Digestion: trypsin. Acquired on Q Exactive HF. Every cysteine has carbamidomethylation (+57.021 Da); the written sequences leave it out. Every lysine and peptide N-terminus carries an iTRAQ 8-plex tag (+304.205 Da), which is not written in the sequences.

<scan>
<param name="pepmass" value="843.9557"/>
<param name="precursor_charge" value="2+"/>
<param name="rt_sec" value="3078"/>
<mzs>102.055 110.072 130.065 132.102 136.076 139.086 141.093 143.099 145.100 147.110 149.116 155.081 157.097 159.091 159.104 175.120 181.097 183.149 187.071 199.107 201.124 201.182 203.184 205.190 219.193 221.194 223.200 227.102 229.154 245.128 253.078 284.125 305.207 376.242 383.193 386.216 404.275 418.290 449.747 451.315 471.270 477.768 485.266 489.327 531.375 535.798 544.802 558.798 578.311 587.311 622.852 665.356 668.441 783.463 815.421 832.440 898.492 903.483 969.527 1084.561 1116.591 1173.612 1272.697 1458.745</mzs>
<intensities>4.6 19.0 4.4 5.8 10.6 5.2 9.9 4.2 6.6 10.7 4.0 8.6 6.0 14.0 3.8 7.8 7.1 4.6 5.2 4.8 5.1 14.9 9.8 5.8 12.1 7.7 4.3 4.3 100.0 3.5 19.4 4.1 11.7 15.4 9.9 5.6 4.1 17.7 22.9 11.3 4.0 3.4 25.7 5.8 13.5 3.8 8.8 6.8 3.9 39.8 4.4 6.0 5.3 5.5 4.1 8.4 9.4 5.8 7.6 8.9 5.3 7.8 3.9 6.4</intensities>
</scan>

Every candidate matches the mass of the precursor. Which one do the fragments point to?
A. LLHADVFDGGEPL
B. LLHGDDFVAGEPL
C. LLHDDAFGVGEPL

C, i.e. LLHDDAFGVGEPL. b and y ion matches: 8 for A, 8 for B and 16 for C.

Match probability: 0.99
Ions assigned: 132.102 y1, 229.154 y2, 418.290 b1, 531.375 b2, 668.441 b3, 783.463 b4, 898.492 b5, 969.527 b6, 485.266 b6++, 1116.591 b7, 558.798 b7++, 1173.612 b8, 587.311 b8++, 1272.697 b9, 665.356 b10++, 1458.745 b11, 578.311 b8-H2O++, 157.097 internal-GV, 187.071 internal-DA, 199.107 internal-EP-CO, 227.102 internal-EP, 284.125 internal-GEP, 383.193 internal-VGEP, 102.055 immonium E, 110.072 immonium H